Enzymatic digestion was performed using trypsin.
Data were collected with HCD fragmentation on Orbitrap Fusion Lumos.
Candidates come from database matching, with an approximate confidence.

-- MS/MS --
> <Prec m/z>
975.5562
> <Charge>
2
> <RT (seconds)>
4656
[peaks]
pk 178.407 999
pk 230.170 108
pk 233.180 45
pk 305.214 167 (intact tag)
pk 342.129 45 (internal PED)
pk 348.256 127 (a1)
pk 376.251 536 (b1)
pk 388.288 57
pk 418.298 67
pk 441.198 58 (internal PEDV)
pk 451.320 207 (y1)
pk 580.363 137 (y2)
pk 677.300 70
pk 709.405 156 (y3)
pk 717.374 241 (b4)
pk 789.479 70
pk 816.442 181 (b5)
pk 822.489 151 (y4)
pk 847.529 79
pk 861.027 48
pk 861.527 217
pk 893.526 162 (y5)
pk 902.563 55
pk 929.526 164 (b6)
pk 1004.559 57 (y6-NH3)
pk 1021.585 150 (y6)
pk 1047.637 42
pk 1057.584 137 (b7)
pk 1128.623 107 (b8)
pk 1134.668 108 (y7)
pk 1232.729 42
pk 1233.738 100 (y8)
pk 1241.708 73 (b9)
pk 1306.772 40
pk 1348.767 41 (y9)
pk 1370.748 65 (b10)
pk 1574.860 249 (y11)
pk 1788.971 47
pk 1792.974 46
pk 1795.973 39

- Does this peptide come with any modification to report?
  Yes. Modification entry: a TMTpro tag on the N-terminus and a TMTpro tag on K12.

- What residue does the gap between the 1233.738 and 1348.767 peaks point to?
  Gap: 115.029 | Match: aspartate (D) | Residue mass: 115.027

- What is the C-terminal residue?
  The residue is lysine (K).

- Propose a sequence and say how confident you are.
  [TMTpro]-APEDVIQALEEK[TMTpro]
Conf.: 0.99